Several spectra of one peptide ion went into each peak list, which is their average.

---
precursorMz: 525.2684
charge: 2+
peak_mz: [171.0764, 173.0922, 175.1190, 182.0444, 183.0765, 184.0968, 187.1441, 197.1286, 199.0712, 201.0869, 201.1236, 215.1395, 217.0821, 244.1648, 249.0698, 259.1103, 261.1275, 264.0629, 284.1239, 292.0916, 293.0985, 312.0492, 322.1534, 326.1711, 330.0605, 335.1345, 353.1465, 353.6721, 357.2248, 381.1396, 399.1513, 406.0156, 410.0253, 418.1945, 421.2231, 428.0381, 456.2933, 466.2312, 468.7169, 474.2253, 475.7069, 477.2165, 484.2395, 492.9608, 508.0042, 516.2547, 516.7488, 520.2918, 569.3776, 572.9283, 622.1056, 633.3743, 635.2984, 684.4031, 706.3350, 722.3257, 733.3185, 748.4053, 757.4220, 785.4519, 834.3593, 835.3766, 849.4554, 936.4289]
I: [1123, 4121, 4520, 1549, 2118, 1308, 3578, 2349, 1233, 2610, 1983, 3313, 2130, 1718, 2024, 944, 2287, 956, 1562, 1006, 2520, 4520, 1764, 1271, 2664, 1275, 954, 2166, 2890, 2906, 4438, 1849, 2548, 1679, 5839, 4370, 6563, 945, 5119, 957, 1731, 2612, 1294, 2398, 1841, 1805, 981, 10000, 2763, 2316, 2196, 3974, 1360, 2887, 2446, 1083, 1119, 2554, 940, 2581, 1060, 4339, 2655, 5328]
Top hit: EATDIVVM[Oxidation]R
Match confidence: 99%
PTMs: oxidation on M8
Calculated monoisotopic mass: 1048.5223 Da
Share of listed intensity explained: 39%
Annotation:
520.2918	y4
456.2933	y4-CH4SO
421.2231	y3
175.1190	y1
399.1513	b4-H2O
173.0922	a2
633.3743	y5
357.2248	y3-CH4SO
684.4031	y6-CH4SO
569.3776	y5-CH4SO
849.4554	y7
201.0869	b2
785.4519	y7-CH4SO
748.4053	y6
183.0765	b2-H2O
322.1534	y2
284.1239	b3-H2O

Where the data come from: The sample under study is from Escherichia coli. MS2 fragmentation method: HCD.